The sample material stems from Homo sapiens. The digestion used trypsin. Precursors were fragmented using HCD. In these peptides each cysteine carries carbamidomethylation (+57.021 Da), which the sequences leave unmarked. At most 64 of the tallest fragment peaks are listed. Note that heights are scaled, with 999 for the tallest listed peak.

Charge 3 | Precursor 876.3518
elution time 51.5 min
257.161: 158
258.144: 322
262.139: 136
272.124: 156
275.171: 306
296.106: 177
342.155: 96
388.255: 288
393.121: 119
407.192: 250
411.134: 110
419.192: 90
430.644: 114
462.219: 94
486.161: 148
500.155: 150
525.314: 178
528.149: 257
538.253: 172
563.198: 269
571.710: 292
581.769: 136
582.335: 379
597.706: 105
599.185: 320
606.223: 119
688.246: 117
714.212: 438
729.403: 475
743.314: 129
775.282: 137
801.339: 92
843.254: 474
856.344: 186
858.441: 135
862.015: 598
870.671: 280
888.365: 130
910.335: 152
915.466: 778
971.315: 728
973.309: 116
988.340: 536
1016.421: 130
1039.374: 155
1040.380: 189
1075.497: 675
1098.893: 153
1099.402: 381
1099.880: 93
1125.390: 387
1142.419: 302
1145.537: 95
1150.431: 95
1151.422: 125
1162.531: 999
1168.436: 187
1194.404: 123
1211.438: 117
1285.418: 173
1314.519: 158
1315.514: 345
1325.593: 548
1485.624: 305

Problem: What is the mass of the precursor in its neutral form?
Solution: Using (m/z − 1.00728) × 3, the mass is 2626.034 Da.

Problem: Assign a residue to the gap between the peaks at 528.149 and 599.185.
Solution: For a gap of 71.036, the match is alanine (A), with residue mass 71.037.

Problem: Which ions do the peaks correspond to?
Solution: y2 +QK 275.171, y3 +I 388.255, y4 +H 525.314, y5 +G 582.335, y6 +F 729.403, y7 +E 858.441, y8 +G 915.466, y9 +C 1075.497, y9(2+) 538.253, y10 +S 1162.531, y10(2+) 581.769, y11 +Y 1325.593, y12 +C 1485.624, y12(2+) 743.314, b4 528.149, b5 +A 599.185, b6 +D 714.212, b7 +E 843.254, b8 +Q 971.315, b8(2+) 486.161, b9 +K[Carbamyl] 1142.419, b9(2+) 571.710, y2-H2O 257.161, y2-NH3 258.144, b9-NH3 1125.390, b9-NH3(2+) 563.198, b10-NH3 1285.418, a4 500.155, precursor-NH3(3+) 870.671, internal FGH 342.155, internal CYS-H2O 393.121, internal CYS 411.134

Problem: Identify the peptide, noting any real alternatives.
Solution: DCDHADEQK[Carbamyl]CYSCGEFGHIQK (99%)

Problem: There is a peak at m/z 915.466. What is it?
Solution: The ion at m/z 915.466 is y8, corresponding to the last 8 residues (GEFGHIQK), charge 1+.